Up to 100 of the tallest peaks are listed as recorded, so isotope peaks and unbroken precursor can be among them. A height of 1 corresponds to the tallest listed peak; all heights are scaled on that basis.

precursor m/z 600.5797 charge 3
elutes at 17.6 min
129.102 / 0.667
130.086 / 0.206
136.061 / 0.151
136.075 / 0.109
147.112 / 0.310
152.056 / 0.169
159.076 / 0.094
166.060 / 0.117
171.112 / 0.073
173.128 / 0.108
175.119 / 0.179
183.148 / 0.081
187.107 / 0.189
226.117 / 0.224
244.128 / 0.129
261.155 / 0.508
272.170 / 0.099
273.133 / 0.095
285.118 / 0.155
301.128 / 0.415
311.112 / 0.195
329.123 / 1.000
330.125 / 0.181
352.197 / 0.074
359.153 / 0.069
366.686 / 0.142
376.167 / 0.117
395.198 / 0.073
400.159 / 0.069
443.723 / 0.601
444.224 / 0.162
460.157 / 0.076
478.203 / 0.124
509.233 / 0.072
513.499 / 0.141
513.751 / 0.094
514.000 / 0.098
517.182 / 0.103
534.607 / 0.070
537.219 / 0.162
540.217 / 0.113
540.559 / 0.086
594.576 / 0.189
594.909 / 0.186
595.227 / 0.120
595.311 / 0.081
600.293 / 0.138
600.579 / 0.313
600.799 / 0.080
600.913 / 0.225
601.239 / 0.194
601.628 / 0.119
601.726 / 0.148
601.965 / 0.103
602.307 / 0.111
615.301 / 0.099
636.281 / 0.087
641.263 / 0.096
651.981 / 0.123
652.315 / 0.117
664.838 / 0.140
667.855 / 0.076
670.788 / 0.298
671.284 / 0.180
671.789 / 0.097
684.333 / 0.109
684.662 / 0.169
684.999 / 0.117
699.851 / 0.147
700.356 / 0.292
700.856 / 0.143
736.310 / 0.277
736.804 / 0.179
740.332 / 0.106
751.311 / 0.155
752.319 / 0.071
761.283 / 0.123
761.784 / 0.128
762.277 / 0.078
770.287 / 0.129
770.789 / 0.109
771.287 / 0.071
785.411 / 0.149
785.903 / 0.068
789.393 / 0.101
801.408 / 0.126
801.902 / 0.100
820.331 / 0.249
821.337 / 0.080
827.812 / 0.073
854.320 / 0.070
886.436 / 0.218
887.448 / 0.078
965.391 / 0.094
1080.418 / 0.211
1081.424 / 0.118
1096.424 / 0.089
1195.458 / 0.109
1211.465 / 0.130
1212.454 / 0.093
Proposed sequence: [+27.9949]-YHMGASSDREFDDNK, high, 85%
Modifications: formylation on the N-terminus | Formula: C74H106N22O29S | Share of listed intensity explained: 40% | Backbone bonds with an ion: 5 of 14 | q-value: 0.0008 | Organism: Caulobacter vibrioides
Peak identities: y1-H2O (129.102), y1-NH3 (130.086), imm. Y (136.075), y1 (147.112), y2-NH3 (244.128), y2 (261.155), a2 (301.128), b2-H2O (311.112), b2 (329.123), b2 M+1 (330.125), y3-NH3 (359.153), b3 (460.157), b4 (517.182), precursor-H2O+++ (594.576), precursor-H2O+++ M+1 (594.909), precursor+++ (600.579), precursor+++ M+1 (600.913), y12++ (670.788), y12++ M+1 (671.284), y12++ M+2 (671.789), y13++ (736.310), b13-H2O++ (761.283), b13-NH3++ (761.784), b13++ (770.287), b13++ M+1 (770.789), b13++ M+2 (771.287)

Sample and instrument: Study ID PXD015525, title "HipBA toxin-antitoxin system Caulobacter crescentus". The biological material was derived from Caulobacter vibrioides NA1000. The sample: strain: NA1000; material: cells; genotype: wild type; time: exponential phase; medium: PYE; extract: SCX fraction, IMAC phosphopeptide enrichment. The proteins had been digested by trypsin. Instrument used: Q Exactive. Fragmentation used: HCD.